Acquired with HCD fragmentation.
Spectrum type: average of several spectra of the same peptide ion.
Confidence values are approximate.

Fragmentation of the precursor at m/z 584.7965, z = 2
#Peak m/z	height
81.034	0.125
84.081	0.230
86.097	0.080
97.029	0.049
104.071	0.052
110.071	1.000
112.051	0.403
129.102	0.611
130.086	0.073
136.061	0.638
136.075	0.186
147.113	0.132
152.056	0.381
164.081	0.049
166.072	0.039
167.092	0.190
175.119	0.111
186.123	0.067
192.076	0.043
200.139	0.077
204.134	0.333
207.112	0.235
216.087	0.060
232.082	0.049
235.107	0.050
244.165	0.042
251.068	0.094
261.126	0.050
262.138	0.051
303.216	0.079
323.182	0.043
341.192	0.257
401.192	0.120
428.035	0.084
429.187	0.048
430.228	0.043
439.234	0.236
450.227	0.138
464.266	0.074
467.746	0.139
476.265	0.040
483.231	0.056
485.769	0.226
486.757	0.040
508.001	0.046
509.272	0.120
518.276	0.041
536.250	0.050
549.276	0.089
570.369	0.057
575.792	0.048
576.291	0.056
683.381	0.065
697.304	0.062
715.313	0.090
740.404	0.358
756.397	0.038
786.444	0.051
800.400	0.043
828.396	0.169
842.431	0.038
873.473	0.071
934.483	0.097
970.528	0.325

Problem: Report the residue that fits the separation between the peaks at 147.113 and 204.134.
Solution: That is a gap of 57.021, so it matches glycine (G) (residue mass 57.021).

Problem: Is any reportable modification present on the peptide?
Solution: No modification to report.

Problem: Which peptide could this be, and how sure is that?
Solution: AYGHGGTALHGK (confident, 99%)

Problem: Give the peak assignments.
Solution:
ion	m/z
imm(K-NH3)	84.081
imm(L/I)	86.097
imm(H)	110.071
y1-H2O	129.102
y1-NH3	130.086
imm(Y)	136.075
y1	147.113
y2-H2O	186.123
y2	204.134
a2	207.112
b2	235.107
y3-H2O	323.182
y3	341.192
a4	401.192
b4	429.187
y9-H2O++	430.228
y9++	439.234
y10++	467.746
b10++	483.231
y11++	549.276
p-H2O++	575.792
p-H2O++ isotope	576.291
y7	683.381
b8-H2O	697.304
b8	715.313
y8	740.404
a9	800.400
b9	828.396
y10	934.483

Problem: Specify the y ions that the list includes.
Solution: y1, y2, y3, y7, y8, y9, y10 and y11.